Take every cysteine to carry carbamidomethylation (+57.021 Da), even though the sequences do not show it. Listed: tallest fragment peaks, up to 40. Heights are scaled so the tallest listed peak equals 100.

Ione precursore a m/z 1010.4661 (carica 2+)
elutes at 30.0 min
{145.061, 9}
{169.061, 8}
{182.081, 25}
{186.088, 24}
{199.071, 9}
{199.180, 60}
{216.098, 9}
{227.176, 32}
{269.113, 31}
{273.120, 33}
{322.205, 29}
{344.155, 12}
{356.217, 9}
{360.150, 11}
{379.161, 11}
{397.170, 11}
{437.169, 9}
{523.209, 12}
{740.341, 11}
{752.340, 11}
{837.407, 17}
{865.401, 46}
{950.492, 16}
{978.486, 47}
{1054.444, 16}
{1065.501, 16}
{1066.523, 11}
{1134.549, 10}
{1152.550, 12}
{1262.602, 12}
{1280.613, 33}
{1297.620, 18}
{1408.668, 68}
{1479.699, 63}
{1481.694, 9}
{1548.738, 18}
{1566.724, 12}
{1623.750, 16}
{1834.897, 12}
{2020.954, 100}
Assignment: LLEGEDAHLSSQQASGQSY
How sure: very high
Mods: none
Monoisotopic mass: 2018.9181 Da
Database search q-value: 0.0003
Source protein: Keratin, type I cytoskeletal 16 (KRT16, P08779)
Protein positions: 420-438
Protein's organism: Homo sapiens
Neutral mass: 2018.918 Da
Labelled peaks: 182.081 (y1); 269.113 (y2); 397.170 (y3); 227.176 (b2); 356.217 (b3); 865.401 (b8); 978.486 (b9); 1152.550 (b11); 1280.613 (b12); 1408.668 (b13); 1479.699 (b14); 1566.724 (b15); 1623.750 (b16); 379.161 (y3-H2O); 437.169 (y4-NH3); 523.209 (y5-H2O); 1134.549 (b11-H2O); 1262.602 (b12-H2O); 1548.738 (b15-H2O); 199.180 (a2); 837.407 (a8); 950.492 (a9); 145.061 (internal SG); 186.088 (internal GQ); 216.098 (internal SQ); 273.120 (internal SGQ); 344.155 (internal SQQ); 360.150 (internal SGQS)

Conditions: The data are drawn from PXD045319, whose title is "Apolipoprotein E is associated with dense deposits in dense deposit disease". The sample under study is from Homo sapiens. Sample details: material: laser-microdissected glomeruli (FFPE kidney biopsy). The protease used was trypsin.